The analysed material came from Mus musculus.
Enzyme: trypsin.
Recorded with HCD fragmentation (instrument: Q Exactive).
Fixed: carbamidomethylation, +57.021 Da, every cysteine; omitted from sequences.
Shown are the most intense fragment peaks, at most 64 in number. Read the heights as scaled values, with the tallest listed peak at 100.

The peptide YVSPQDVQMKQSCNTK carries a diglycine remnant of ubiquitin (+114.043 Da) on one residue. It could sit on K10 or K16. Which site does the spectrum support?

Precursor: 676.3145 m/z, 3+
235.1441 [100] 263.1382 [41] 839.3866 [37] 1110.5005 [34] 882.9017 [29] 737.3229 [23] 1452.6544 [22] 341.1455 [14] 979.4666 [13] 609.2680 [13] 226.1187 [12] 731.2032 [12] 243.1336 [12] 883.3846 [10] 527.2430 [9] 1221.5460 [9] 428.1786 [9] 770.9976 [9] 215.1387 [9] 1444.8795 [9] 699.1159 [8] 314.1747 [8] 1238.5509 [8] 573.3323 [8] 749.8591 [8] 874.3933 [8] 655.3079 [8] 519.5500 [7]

Assigned site K10: YVSPQDVQMK[+114.0429]QSCNTK. K10 fits y5 at 609.2680 and y6 at 737.3229; the alternative, K16, fails to.

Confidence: very strong
Annotated peaks:
235.1441: a2
263.1382: b2
839.3866: y13^2+
1110.5005: y8
882.9017: y14^2+
737.3229: y6
1452.6544: y11
341.1455: int. PQD
979.4666: y7
609.2680: y5
226.1187: int. PQ
428.1786: int. SPQD
1238.5509: y9
874.3933: y14-NH3^2+